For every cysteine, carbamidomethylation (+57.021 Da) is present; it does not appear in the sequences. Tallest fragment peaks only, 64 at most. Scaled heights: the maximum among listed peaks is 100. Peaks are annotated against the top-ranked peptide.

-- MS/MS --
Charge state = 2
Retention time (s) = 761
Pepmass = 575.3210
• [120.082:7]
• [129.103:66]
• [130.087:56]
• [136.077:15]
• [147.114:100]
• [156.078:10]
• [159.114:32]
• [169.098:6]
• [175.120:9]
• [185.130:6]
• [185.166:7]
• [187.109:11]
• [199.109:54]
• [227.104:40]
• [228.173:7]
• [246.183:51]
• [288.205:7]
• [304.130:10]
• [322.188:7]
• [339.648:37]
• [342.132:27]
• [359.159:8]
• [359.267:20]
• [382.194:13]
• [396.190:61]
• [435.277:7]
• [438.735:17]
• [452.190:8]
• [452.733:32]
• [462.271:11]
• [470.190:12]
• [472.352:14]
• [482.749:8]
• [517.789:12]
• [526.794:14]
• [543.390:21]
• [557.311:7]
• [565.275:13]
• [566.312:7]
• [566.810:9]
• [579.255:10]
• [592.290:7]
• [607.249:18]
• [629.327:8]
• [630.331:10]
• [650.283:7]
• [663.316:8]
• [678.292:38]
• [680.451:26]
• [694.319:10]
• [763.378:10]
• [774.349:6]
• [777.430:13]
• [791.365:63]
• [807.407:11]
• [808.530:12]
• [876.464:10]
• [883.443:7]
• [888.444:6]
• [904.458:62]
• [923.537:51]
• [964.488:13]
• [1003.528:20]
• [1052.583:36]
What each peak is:
* 129.103 = y1-H2O
* 130.087 = y1-NH3
* 147.114 = y1
* 185.130 = int(AL)
* 199.109 = a2
* 227.104 = b2
* 228.173 = y2-H2O
* 246.183 = y2
* 304.130 = b5++
* 322.188 = int(HAL)
* 339.648 = b6++
* 342.132 = b3
* 359.267 = y3
* 396.190 = b7++
* 435.277 = int(HALL)
* 452.190 = int(DQHA)
* 452.733 = b8++
* 462.271 = y8++
* 470.190 = b4
* 472.352 = y4
* 517.789 = y9-H2O++
* 526.794 = y9++
* 543.390 = y5
* 566.312 = precursor-H2O++
* 566.810 = precursor-NH3++
* 579.255 = a5
* 607.249 = b5
* 678.292 = b6
* 680.451 = y6
* 774.349 = b7-NH3
* 876.464 = a8
* 904.458 = b8
* 923.537 = y8
* 1003.528 = b9
* 1052.583 = y9
Putative peptide: PEDQHALLVK
Confidence: 0.99
PTMs: none; Calculated mass: 1148.6190 Da; Error: +7.4 ppm; Explained intensity: 73%; Protein: E3 UFM1-protein ligase 1 (UFL1, O94874); Residues: 721-730; Species: Homo sapiens; Precursor neutral mass: 1148.627 Da

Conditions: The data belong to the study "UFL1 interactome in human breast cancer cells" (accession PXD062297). Sample from Homo sapiens. Recorded for this sample: strain: MDA-MB-231; material: cells; genotype: stable expression of Flag-UFL1; treatment: MG132; anti-Flag pull-down of Flag-UFL1; time: 6 h MG132; extract: anti-Flag immunoprecipitate, in-gel tryptic digest. The protein sample was treated with trypsin for digestion. Run on Q Exactive, fragmented with HCD.